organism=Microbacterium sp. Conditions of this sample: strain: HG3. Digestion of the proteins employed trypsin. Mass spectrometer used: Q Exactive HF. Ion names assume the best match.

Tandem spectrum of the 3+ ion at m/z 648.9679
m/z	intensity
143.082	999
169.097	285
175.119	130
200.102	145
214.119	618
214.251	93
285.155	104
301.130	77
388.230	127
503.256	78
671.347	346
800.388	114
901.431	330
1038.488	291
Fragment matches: 143.082 -> b2+ | 169.097 -> int(PA) | 175.119 -> y1+ | 200.102 -> int(AQ) | 214.119 -> b3+ | 285.155 -> b4+ | 301.130 -> int(YH) | 388.230 -> y4+ | 503.256 -> y5+ | 671.347 -> y7+ | 800.388 -> y8+ | 901.431 -> y9+ | 1038.488 -> y10+
Putative peptide: AAAAQAEMYHTEPADAAAR [secure, 99%]
Modified residues: none
Elemental formula: C81H125N25O29S
Calculated monoisotopic mass: 1943.8796 Da
Error: +1.2 ppm
Explained intensity: 97%
Cleavages seen: 10 of 18
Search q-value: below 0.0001
Residues the ladder does not order: Q5-Y9, P13-A14